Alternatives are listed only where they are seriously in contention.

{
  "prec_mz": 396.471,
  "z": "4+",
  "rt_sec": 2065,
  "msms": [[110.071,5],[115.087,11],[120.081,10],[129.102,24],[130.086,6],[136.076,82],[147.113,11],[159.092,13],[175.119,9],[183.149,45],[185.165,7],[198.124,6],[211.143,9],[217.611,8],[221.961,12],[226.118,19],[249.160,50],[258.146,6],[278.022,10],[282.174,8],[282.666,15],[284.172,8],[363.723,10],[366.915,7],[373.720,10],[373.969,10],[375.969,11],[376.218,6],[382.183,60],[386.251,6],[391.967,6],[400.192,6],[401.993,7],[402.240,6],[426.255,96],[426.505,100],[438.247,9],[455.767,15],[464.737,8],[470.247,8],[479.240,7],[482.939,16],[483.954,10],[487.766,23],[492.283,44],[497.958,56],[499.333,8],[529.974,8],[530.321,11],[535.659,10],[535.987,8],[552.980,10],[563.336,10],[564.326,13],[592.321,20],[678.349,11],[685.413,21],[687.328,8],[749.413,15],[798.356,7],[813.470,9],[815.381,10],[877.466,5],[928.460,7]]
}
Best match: QNRPIPQWIRM(+15.99)K (0.90)
PTMs: oxidation on M11 | Matched intensity: 24% | Cleavages seen: 5 of 11 | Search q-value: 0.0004 | Taxon: Mus musculus | Measured neutral mass: 1581.855 Da
Assigned peaks:
y1 147.113
y4 563.336
y4^2 282.174
y5 749.413
y6 877.466
y7^2 487.766
y1-H2O 129.102
y1-NH3 130.086
y3-CH4SO 386.251
y4-CH4SO 499.333
y5-CH4SO 685.413
y6-CH4SO 813.470
y7-CH4SO^2 455.767
b3-NH3 382.183
b4-NH3 479.240
b5-NH3 592.321
precursor-H2O^4 391.967
imm(W) 159.092

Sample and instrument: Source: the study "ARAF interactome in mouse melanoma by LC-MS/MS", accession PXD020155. The sample was sourced from Mus musculus. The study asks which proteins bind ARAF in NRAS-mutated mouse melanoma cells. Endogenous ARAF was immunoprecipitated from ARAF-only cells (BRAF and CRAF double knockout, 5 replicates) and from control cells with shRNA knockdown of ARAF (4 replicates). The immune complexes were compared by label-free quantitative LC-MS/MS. Recorded for this sample: strain: NRAS-mutated mouse melanoma cells; material: cultured melanoma cells; medium: HAM F-12 with 10% fetal bovine serum; extract: anti-ARAF immunoprecipitation, on-bead tryptic digest. Enzyme: trypsin. Instrument: Q Exactive HF-X, HCD.